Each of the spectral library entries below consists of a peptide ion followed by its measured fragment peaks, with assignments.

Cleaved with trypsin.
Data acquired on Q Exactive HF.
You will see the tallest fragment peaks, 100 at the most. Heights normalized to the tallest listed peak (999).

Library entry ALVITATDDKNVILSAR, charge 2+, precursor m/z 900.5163
129.102 480
133.042 114
136.075 131
147.112 95
147.252 77
157.134 191 <a(2)>
161.226 86
171.212 96
175.119 357 <y(1)>
178.053 197
185.128 770 <b(2)>
185.164 86
199.180 119
200.138 85
210.025 569
213.087 137
215.138 187 <internal IT>
219.149 92
232.075 82
239.174 96
250.086 383
284.196 999 <b(3)>
333.186 103 <y(3)>
335.337 88
373.116 325
446.271 122 <y(4)>
449.241 101
462.168 578
498.326 138 <b(5)>
622.193 189
657.007 153
679.339 109
686.753 110
702.371 456 <y(13)++>
751.277 160
758.910 111 <y(14)++>
759.419 125 <y(14)++ isotope>
786.795 399
808.449 166 <y(15)++>
855.403 102
890.929 90
916.431 331
967.473 92
1015.521 150
1016.501 123
1130.612 192 <y(10)>
1178.545 139
1231.672 572 <y(11)>
1302.710 686 <y(12)>
1303.686 205
1338.577 117
1357.652 120
1403.746 849 <y(13)>
1516.837 317 <y(14)>
1517.810 143
Estimated confidence: 0.99

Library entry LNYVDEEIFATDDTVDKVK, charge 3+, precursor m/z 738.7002
159.091 171
172.115 102
183.112 385
200.139 166 <a(2)>
203.103 167
205.097 156
211.107 369 <b(2)-NH3>
215.138 153
217.081 127
217.137 485
228.134 999 <b(2)>
231.097 293
233.164 87
235.144 207
242.150 89
243.133 137
245.076 344
245.132 184
246.181 86 <y(2)>
250.118 176
258.110 103
259.091 118
261.157 129
263.136 88
278.113 95
310.176 90
316.127 229
334.139 114
346.174 246
372.180 94
373.189 89 <b(3)-H2O>
374.119 624 <internal DEE>
374.275 196 <y(3)>
378.165 88 <internal YVD>
391.197 301 <b(3)>
397.209 105
408.224 163
429.212 120
445.244 285
446.256 87
464.245 85
473.182 182
484.238 246
487.200 213 <internal DEEI>
489.303 163 <y(4)>
579.272 85
597.321 182
619.816 119 <y(11)++>
620.323 238
678.346 105
689.420 159 <y(6)>
708.350 93
722.381 168
725.384 161
749.334 93
779.363 94
780.363 98
789.394 136
804.448 198 <y(7)>
805.437 135
806.394 167
835.471 193
836.411 107
846.354 95 <b(7)-NH3>
854.423 450
862.445 142
862.915 180 <y(15)++>
874.405 103
878.429 182
902.483 84
906.501 174
912.445 102 <y(16)++>
917.433 86
919.474 231 <y(8)>
934.459 189
935.448 99
945.449 92
984.479 92
991.494 262
994.481 126
1020.521 623 <y(9)>
1047.550 143
1071.506 154
1073.533 89
1091.555 659 <y(10)>
1092.544 461
1134.584 174
1142.546 90
1143.565 85
1160.625 103
1161.606 240
1162.593 99
1220.605 89 <y(11)-H2O>
1221.598 93 <y(11)-NH3>
1232.637 306
1238.624 852 <y(11)>
1246.573 108
1247.649 130
1351.710 219 <y(12)>
1724.809 90 <y(15)>
Estimated confidence: 0.99

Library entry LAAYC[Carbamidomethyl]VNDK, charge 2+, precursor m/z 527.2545
74.061 81
75.483 15
84.045 157
84.081 250 <K-NH3 immonium>
86.097 999 <L/I immonium>
87.056 61 <N immonium>
88.040 30 <D immonium>
101.071 62
102.056 20
104.053 14
110.072 93
115.051 99
120.081 169
129.102 313 <y(1)-H2O>
130.086 141 <y(1)-NH3>
132.077 20
133.043 62 <C(cam) immonium>
133.061 17
136.076 316 <Y immonium>
138.055 17
141.066 16
143.119 14
147.113 298 <y(1)>
153.066 15
157.060 140
157.133 316 <a(2)>
159.078 18
159.092 21
159.113 18
160.043 22
167.045 51
169.133 72
173.128 20
174.087 59
175.119 61
185.056 102
185.128 335 <b(2)>
186.087 17
187.144 115
197.128 77
201.125 21
202.082 390
207.112 107
215.138 25
216.097 21
228.134 16
235.106 26
235.145 58
240.100 18
240.133 22
243.109 71
256.165 31 <b(3)>
257.122 46
259.104 15
262.142 22 <y(2)>
268.093 17
285.121 141
294.180 136
303.059 32
304.129 15
318.145 15 <y(5)++>
326.144 48
327.166 25
344.156 19
353.181 70
359.159 23 <y(3)-NH3>
371.194 29
375.710 15
376.180 120 <y(3)>
395.138 56 <internal AYC[Carbamidomethyl]>
395.228 130
403.197 17
417.225 27
457.229 16
462.205 15 <y(8)-NH3++>
473.212 20
474.252 49
474.747 30
475.250 82 <y(4)>
478.228 14
486.758 19
489.177 20 <internal C[Carbamidomethyl]VND>
506.260 30
518.262 17
523.283 72
548.266 20
618.255 20 <y(5)-NH3>
620.298 31
635.282 198 <y(5)>
637.330 317
662.356 21
683.338 14
750.410 163
789.385 16
798.346 96 <y(6)>
833.448 18
851.464 155
869.380 200 <y(7)>
870.371 26
940.412 51 <y(8)>
Estimated confidence: 0.99

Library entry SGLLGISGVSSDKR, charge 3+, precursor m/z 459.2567
101.071 50
102.055 208
104.053 188
110.072 281
117.066 156 <a(2)>
120.081 698
129.102 651
130.086 224
136.076 786
143.106 48
143.118 995
145.060 193 <b(2)>
147.112 413
155.081 195
157.097 62
157.133 268
158.092 46 <y(1)-NH3>
159.092 155
171.112 479
171.149 164
173.092 50
173.128 245
175.119 532 <y(1)>
183.076 66
183.113 45
185.128 145
185.165 151
187.108 139
187.144 114
197.128 136
199.180 252
200.139 61
201.123 292
205.956 62
210.024 61
213.123 176
213.159 56
215.138 142
218.150 48
227.175 69
228.135 63
229.117 140
233.164 72
240.134 72 <b(3)-H2O>
243.134 58
244.130 135 <internal SGV>
246.180 168
247.109 45
249.159 53
258.144 835 <b(3)>
260.196 66
272.173 108
283.144 162
286.668 171
288.202 73
296.655 63 <y(5)++>
297.155 113
303.049 57
303.213 762 <y(2)>
312.118 49
315.165 59 <internal GISG>
322.187 51
353.217 66 <b(4)-H2O>
371.228 45 <b(4)>
374.701 135 <y(7)++>
386.238 49
402.687 47
406.205 143
409.702 47 <y(8)-NH3++>
414.235 54
418.217 600 <y(8)++>
474.287 149
474.758 66 <y(9)++>
503.268 489 <y(10)++>
505.271 160 <y(4)>
519.253 63
543.315 65
559.812 169 <y(11)++>
572.315 51
587.371 66
592.303 731 <y(5)>
608.299 194
632.334 48
633.339 270
688.387 141
689.371 47
691.367 190 <y(6)>
716.421 57
718.401 153
731.400 48
732.404 66
746.416 134
748.391 515 <y(7)>
755.368 67
803.449 245
804.427 135
805.418 51
818.406 60
835.425 999 <y(8)>
1005.524 118 <y(10)>
Estimated confidence: 0.99

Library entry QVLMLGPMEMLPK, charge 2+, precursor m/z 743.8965
104.053 315 <M immonium>
106.430 52
110.072 100
120.081 551
129.102 293 <y(1)-H2O>
130.087 61 <y(1)-NH3>
136.075 999
139.014 50
147.113 206 <y(1)>
157.133 92
159.077 50
159.091 226
169.096 51
171.112 70
173.129 64
175.119 257
177.286 50
182.130 71
183.113 289
183.149 207
185.166 98
187.072 65
199.181 108
200.139 589 <a(2)>
201.123 189
204.131 59
210.026 73
210.124 98 <b(2)-H2O>
211.144 113
213.161 76
214.118 106
215.140 121
217.137 83
225.171 48
226.117 70
226.156 68 <y(2)-H2O>
228.134 454 <b(2)>
242.189 54
244.164 474 <y(2)>
245.129 58
249.160 219
272.172 252
277.155 62
323.209 111 <b(3)-H2O>
324.192 321 <b(3)-NH3>
334.175 82
341.218 260 <b(3)>
357.247 64 <y(3)>
379.233 86
428.214 57
452.181 59
454.245 73 <b(4)-H2O>
455.230 59 <b(4)-NH3>
463.431 58
510.248 58
567.332 52 <b(5)-H2O>
572.314 57
631.287 56
659.284 224
680.332 60
729.026 68
732.358 246
754.379 61
761.395 89
798.386 62
845.424 209 <y(7)>
846.439 56
902.444 365 <y(8)>
981.494 98 <b(9)-H2O>
1015.525 209 <y(9)>
1147.559 79
1259.642 252 <y(11)>
Estimated confidence: 0.99